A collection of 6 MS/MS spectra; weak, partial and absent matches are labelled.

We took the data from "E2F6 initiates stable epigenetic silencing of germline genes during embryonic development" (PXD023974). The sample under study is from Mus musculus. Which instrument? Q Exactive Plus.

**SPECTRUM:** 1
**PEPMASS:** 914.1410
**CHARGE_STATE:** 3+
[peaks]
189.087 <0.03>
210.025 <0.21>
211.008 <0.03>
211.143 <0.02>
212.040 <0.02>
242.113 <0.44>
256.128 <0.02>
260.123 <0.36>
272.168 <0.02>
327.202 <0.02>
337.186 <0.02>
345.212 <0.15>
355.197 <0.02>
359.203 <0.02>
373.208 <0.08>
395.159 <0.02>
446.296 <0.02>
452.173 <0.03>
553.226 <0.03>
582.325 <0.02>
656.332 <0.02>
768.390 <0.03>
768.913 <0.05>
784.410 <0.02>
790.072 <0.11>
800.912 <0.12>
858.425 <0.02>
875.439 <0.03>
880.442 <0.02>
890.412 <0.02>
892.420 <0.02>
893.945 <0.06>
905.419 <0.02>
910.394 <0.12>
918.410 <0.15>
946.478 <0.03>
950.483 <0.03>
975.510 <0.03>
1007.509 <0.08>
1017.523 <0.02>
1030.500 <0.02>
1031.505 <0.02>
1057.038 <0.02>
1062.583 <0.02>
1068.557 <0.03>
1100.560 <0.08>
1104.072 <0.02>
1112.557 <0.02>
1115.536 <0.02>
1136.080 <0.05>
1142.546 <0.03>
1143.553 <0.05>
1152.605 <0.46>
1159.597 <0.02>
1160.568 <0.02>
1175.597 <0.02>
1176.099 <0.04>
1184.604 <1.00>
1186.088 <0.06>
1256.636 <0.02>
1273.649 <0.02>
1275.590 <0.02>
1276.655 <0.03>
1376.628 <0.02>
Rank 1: TSAIPASVNLADSRTPAAAAAM[+15.9949]NLASPR (confidence 99%)
Explained intensity: 75%
From protein: Serine/arginine repetitive matrix protein 2 (Srrm2, Q8BTI8)
Neutral mass: 2739.401 Da
Explained peaks: b2 = 189.087 | int(IP) = 211.143 | b3-H2O = 242.113 | int(PAS) = 256.128 | b3 = 260.123 | y2 = 272.168 | int(VNL) = 327.202 | a4 = 345.212 | b4-H2O = 355.197 | y3 = 359.203 | b4 = 373.208 | int(PASVNL) = 582.325 | y16-CH4SO++ = 768.913 | y16++ = 800.912 | y17++ = 858.425 | y8 = 875.439 | y18++ = 893.945 | y9 = 946.478 | y19++ = 950.483 | y20-CH4SO++ = 975.510 | y20++ = 1007.509 | y10 = 1017.523 | y21++ = 1057.038 | y22-CH4SO++ = 1068.557 | y22++ = 1100.560 | y23-CH4SO++ = 1104.072 | y23++ = 1136.080 | y12-NH3 = 1142.546 | y24-CH4SO++ = 1152.605 | y12 = 1159.597 | y24-H2O++ = 1175.597 | y24-NH3++ = 1176.099 | y24++ = 1184.604 | y13 = 1256.636 | y26++ = 1276.655

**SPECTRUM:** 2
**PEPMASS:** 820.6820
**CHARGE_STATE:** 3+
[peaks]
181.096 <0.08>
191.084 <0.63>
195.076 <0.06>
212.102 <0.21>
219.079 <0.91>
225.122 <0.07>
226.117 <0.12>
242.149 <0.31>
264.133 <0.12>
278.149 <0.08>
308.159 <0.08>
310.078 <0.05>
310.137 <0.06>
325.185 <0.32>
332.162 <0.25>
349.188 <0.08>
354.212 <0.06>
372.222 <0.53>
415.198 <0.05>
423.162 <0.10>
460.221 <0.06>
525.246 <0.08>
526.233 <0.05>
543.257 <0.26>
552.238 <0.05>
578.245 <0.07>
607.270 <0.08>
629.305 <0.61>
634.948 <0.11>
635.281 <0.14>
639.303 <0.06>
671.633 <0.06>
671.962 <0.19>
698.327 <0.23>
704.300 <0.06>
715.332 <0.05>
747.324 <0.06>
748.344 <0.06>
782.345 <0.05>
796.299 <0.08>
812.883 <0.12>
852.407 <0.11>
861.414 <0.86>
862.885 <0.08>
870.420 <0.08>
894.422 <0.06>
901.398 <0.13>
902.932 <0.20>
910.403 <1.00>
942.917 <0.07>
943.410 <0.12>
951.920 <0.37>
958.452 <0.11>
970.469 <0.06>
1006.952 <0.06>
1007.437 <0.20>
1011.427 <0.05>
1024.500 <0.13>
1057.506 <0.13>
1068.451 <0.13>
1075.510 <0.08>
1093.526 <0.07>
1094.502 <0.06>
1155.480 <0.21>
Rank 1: SMLQT[+79.9663]PPDQNLSGSKS[+79.9663]PC[+57.0215]PQK (confidence 98%)
Explained intensity: 68%
From protein: Serine/arginine repetitive matrix protein 2 (Srrm2, Q8BTI8)
Neutral mass: 2459.024 Da
Explained peaks: a2 = 191.084 | b2 = 219.079 | int(PQ) = 226.117 | int(LQ) = 242.149 | int(QT[+79.9663]) = 310.078 | int(PPD) = 310.137 | b3 = 332.162 | y3-H2O = 354.212 | y3 = 372.222 | int(LQT[+79.9663]) = 423.162 | b4 = 460.221 | b5-H3PO4 = 543.257 | int(PPDQN) = 552.238 | y10++ = 578.245 | y5 = 629.305 | y6-H3PO4 = 698.327 | y13-NH3++ = 747.324 | y6 = 796.299 | y15-H3PO4++ = 812.883 | y16-H3PO4++ = 861.414 | y16-H2O++ = 901.398 | y16++ = 910.403 | y17-H3PO4++ = 951.920 | y9-H3PO4 = 970.469 | y8 = 1011.427 | y10-H3PO4 = 1057.506 | y9 = 1068.451 | y10 = 1155.480

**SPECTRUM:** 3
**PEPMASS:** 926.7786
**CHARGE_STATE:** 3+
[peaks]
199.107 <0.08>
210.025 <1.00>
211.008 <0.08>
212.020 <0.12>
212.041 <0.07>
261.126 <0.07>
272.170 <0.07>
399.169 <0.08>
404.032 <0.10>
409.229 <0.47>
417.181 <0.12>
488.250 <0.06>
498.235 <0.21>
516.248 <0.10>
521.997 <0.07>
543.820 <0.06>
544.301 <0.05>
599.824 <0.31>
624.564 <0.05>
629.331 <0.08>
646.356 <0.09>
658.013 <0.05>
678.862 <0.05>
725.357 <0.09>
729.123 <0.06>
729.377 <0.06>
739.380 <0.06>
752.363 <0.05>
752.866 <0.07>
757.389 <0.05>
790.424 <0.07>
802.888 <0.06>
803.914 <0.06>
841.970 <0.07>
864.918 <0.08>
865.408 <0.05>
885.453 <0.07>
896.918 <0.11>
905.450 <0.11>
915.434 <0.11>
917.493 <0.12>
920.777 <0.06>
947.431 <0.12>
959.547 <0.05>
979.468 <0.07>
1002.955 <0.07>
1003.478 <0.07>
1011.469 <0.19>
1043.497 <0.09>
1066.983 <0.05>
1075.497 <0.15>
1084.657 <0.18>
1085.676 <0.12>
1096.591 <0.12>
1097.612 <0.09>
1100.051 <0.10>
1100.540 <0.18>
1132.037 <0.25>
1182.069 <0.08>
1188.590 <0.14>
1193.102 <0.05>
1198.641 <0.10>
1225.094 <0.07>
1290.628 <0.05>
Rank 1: TPMSVLQQTGGSM[+15.9949]MDGPGPRIPDHPR (confidence 50%); else TPMSVLQQTGGSMM[+15.9949]DGPGPRIPDHPR (confidence 45%)
The site of the modification is ambiguous.
From protein: Serine/arginine repetitive matrix protein 2 (Srrm2, Q8BTI8)
Neutral mass: 2777.314 Da
Explained peaks (first sequence): b2 = 199.107 | y2 = 272.170 | b4-H2O = 399.169 | y3 = 409.229 | b4 = 417.181 | a5 = 488.250 | b5-H2O = 498.235 | b5 = 516.248 | y11++ = 599.824 | b6 = 629.331 | b7-H2O = 739.380 | b7 = 757.389 | y17-CH4SO++ = 864.918 | y17-CH4SO++ iso1 = 865.408 | b8 = 885.453 | y17++ = 896.918 | prec-CH4SO+++ = 905.450 | y18-CH4SO++ = 915.434 | prec-H2O+++ = 920.777 | y18++ = 947.431 | y19-CH4SO++ = 979.468 | y19-NH3++ = 1002.955 | y19++ = 1011.469 | y20-CH4SO++ = 1043.497 | y20-NH3++ = 1066.983 | y20++ = 1075.497 | y21-CH4SO++ = 1100.051 | b11 = 1100.540 | y21++ = 1132.037 | y23-CH4SO++ = 1193.102 | y11 = 1198.641 | y23++ = 1225.094

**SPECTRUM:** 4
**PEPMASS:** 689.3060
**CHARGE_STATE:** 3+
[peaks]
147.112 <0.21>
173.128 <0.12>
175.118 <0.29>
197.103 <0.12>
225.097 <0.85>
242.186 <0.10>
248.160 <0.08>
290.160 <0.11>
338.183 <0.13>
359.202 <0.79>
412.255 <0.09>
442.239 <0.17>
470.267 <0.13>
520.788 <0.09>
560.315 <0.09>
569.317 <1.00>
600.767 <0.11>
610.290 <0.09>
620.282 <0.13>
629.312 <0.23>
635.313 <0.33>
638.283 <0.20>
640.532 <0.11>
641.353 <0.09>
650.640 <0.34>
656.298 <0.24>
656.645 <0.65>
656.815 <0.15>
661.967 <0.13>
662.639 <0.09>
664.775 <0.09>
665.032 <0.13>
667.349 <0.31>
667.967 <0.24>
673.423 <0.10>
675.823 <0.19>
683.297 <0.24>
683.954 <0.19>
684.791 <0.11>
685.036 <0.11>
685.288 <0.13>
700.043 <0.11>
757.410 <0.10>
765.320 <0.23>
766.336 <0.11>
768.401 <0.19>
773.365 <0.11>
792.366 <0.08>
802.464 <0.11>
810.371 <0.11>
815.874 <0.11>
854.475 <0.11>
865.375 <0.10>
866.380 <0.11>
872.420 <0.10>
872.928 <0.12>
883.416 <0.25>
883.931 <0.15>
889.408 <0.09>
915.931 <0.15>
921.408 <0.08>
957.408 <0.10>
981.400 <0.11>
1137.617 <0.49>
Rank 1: HSLSGSSPGM[+15.9949]KDTPQT[+79.9663]PSR (confidence 98%)
Explained intensity: 52%
From protein: Serine/arginine repetitive matrix protein 2 (Srrm2, Q8BTI8)
Neutral mass: 2064.896 Da
Explained peaks: y1 = 175.118 | a2 = 197.103 | b2 = 225.097 | b3 = 338.183 | y3 = 359.202 | y4-H3PO4 = 442.239 | b12++ = 600.767 | b7-H2O = 638.283 | b7 = 656.298 | prec-H3PO4+++ = 656.645 | y12-H3PO4++ = 656.815 | y6-H3PO4 = 667.349 | prec-CH4SO+++ = 667.967 | prec-H2O+++ = 683.297 | y6 = 765.320 | y6 iso1 = 766.336 | y7-H3PO4 = 768.401 | b9-H2O = 792.366 | b9 = 810.371 | y16-H3PO4++ = 815.874 | y7 = 866.380 | y17-H3PO4++ = 872.420 | y17-H3PO4++ iso1 = 872.928 | y8-H3PO4 = 883.416 | y17-CH4SO++ = 889.408 | y18-H3PO4++ = 915.931 | y17++ = 921.408 | b10 = 957.408 | y8 = 981.400

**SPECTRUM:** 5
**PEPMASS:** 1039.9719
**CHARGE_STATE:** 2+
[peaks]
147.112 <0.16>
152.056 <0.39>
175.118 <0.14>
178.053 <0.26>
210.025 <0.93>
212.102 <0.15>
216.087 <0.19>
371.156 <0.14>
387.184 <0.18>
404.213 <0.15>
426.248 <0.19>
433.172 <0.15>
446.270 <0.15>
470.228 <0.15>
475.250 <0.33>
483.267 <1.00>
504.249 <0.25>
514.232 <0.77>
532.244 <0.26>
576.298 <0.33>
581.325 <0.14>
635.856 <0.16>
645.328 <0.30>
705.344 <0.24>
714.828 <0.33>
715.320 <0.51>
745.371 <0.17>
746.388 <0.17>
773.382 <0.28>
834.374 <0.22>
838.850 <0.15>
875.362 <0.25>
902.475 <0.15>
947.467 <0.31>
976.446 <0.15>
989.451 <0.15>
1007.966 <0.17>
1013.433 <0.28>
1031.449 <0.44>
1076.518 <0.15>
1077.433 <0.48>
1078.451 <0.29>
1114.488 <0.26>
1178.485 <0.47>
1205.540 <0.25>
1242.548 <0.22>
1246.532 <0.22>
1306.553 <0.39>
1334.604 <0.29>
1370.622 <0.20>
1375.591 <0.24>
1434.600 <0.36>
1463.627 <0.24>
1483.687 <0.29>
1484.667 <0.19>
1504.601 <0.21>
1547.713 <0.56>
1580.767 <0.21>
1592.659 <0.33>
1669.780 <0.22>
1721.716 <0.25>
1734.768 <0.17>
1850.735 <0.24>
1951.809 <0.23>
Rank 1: TPM[+15.9949]SVLQQTGGSM[+15.9949]MDGPGPR (confidence 50%); else TPM[+15.9949]SVLQQTGGSMM[+15.9949]DGPGPR (confidence 45%)
The site of the modification is ambiguous.
From protein: Serine/arginine repetitive matrix protein 2 (Srrm2, Q8BTI8)
Neutral mass: 2077.929 Da
Explained peaks (first sequence): y1 = 175.118 | int(GPG) = 212.102 | y4 = 426.248 | b4 = 433.172 | y5 = 483.267 | a5 = 504.249 | b5-H2O = 514.232 | b5 = 532.244 | b6-CH4SO = 581.325 | b6 = 645.328 | b7 = 773.382 | y19++ = 989.451 | prec-CH4SO++ = 1007.966 | y11-CH4SO = 1013.433 | prec-NH3++ = 1031.449 | y11 = 1077.433 | y11 iso1 = 1078.451 | y12-CH4SO = 1114.488 | y12 = 1178.485 | y13-CH4SO = 1242.548 | y13 = 1306.553 | y14-CH4SO = 1370.622 | y14 = 1434.600 | b14-H2O = 1463.627 | y15-CH4SO = 1483.687 | y15-CH4SO iso1 = 1484.667 | y15 = 1547.713 | y17-CH4SO = 1669.780

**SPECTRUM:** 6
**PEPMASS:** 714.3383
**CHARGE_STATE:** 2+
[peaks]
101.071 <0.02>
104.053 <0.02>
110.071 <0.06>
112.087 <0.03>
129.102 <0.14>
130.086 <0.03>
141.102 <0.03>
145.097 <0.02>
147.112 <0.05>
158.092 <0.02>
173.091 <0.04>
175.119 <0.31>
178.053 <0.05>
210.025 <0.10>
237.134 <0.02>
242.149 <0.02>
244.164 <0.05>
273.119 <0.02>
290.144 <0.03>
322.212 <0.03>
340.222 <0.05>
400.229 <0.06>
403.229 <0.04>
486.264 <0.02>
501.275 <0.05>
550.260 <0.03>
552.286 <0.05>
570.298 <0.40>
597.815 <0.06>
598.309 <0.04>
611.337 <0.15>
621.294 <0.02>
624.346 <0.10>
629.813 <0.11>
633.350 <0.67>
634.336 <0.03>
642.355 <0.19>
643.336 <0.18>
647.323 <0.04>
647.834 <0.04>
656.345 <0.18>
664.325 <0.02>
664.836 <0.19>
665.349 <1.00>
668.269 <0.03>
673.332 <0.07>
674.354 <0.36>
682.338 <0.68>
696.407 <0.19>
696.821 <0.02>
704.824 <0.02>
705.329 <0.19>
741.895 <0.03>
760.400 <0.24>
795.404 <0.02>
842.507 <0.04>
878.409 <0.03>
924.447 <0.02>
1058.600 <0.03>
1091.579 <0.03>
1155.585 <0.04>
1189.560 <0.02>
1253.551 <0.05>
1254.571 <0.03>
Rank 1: VSGRTS[+79.9663]PLM[+15.9949]LDR (confidence 98%)
Explained intensity: 51%
From protein: Serine/arginine repetitive matrix protein 2 (Srrm2, Q8BTI8)
Neutral mass: 1426.662 Da
Explained peaks: Imm-M = 104.053 | Imm-R-NH3 = 112.087 | y1-NH3 = 158.092 | y1 = 175.119 | y2-NH3 = 273.119 | y2 = 290.144 | b4 = 400.229 | y3 = 403.229 | y4-CH4SO = 486.264 | b5 = 501.275 | y4 = 550.260 | b6-H3PO4 = 570.298 | y10++ = 621.294 | prec-H3PO4++ = 665.349 | b6 = 668.269 | prec-CH4SO++ = 682.338 | y6-CH4SO = 696.407 | prec-H2O++ = 705.329 | y6 = 760.400 | b8 = 878.409 | b11-H3PO4 = 1155.585 | b11-CH4SO = 1189.560 | b11 = 1253.551 | b11 iso1 = 1254.571